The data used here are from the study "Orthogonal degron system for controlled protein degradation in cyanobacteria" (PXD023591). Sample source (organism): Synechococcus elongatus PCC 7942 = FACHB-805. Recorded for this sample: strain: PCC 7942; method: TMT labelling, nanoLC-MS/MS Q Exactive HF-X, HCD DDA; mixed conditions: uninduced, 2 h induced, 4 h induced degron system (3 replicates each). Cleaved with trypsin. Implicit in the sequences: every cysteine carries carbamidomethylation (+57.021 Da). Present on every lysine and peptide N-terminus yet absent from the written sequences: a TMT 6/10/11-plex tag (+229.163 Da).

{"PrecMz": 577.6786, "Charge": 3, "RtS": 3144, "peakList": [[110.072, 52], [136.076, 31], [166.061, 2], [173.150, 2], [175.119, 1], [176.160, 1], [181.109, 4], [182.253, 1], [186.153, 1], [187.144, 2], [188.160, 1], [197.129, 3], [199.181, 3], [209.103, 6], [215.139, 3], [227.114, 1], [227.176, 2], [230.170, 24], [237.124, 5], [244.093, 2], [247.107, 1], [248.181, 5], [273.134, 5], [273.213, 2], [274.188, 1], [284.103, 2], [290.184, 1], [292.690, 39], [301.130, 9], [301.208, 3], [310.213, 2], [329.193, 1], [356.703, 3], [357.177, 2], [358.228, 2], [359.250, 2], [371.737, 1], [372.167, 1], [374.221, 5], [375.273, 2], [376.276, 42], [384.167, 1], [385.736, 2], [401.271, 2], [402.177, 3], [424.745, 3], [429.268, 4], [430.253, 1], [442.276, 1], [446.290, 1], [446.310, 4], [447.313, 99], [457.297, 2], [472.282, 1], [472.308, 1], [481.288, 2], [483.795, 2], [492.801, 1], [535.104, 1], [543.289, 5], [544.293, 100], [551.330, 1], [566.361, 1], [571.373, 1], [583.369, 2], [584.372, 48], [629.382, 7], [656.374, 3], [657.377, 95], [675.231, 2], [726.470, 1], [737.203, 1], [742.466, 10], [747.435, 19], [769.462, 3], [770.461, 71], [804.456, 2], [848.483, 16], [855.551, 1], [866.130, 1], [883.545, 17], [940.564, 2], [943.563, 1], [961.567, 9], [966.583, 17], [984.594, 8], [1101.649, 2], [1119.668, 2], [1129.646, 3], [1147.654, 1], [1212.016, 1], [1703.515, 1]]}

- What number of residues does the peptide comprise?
  12 residues.

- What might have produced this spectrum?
  AGADLILTYHAK (prob. 0.99)

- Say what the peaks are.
  y1 376.276; y2 447.313; y3 584.372; y3²⁺ 292.690; y4 747.435; y4²⁺ 374.221; y5 848.483; y5²⁺ 424.745; y6 961.567; y6²⁺ 481.288; b1 301.208; b2 358.228; b3 429.268; b4 544.293; b5 657.377; b6 770.461; b7 883.545; b8 984.594; b9 1147.654; y1-NH3 359.250; y3-H2O 566.361; y6-H2O 943.563; y6-H2O²⁺ 472.282; b8-H2O 966.583; b9-H2O 1129.646; a1 273.213; a3 401.271; a5 629.382; a6 742.466; a7 855.551; a9 1119.668; internal HA-CO 181.109; internal LT-CO 187.144; internal LT-H2O 197.129; internal LI-CO 199.181; internal HA 209.103; internal LT 215.139; internal LI 227.176; internal GAD 244.093; internal YH-CO 273.134; internal YH 301.130; internal GADL 357.177; internal YHA 372.167; internal TYH-H2O 384.167; internal TYH 402.177; imm H 110.072; imm Y 136.076; intact tag 230.170

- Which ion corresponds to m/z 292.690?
  The ion at m/z 292.690 is y3²⁺, corresponding to the last 3 residues (HAK), charge 2+.

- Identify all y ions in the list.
  y1, y2, y3, y4, y5 and y6.

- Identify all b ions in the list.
  b1, b2, b3, b4, b5, b6, b7, b8 and b9.

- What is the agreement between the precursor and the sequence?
  Calc. m/z 577.6784, error +0.4 ppm.